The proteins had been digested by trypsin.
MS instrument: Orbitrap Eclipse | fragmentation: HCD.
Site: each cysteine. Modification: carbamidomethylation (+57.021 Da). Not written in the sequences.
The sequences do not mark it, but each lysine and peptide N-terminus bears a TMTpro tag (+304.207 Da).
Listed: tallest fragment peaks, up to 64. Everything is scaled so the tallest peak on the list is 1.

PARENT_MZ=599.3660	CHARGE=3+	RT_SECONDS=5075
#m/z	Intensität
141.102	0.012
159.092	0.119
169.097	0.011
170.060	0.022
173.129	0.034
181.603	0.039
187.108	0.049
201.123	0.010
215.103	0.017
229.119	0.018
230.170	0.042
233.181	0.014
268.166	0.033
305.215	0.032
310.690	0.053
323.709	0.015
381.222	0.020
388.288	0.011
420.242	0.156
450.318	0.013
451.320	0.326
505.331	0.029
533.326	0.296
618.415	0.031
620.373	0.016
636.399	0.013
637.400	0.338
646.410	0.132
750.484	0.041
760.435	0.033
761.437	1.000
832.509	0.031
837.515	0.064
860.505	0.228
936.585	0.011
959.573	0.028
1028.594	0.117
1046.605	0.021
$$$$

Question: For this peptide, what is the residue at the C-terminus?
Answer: Residue: lysine (K).

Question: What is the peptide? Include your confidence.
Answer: DLIDVVSLWK (prob. 0.99)

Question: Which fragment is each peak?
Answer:
y1: 451.320
y2: 637.400
y3: 750.484
y4: 837.515
y5: 936.585
b1: 420.242
b2: 533.326
b3: 646.410
b4: 761.437
b5: 860.505
b6: 959.573
b7: 1046.605
y2-NH3: 620.373
y2-NH3++: 310.690
b7-H2O: 1028.594
a2: 505.331
a3: 618.415
a5: 832.509
internal-VS-H2O: 169.097
internal-SL-CO: 173.129
internal-VS: 187.108
internal-SL: 201.123
internal-DV: 215.103
internal-ID: 229.119
immonium W: 159.092
intact tag: 305.215

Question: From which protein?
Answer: F-box only protein 6 (Fbxo6, Q9QZN4), residues 37 to 46.

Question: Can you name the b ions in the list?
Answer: b1, b2, b3, b4, b5, b6 and b7.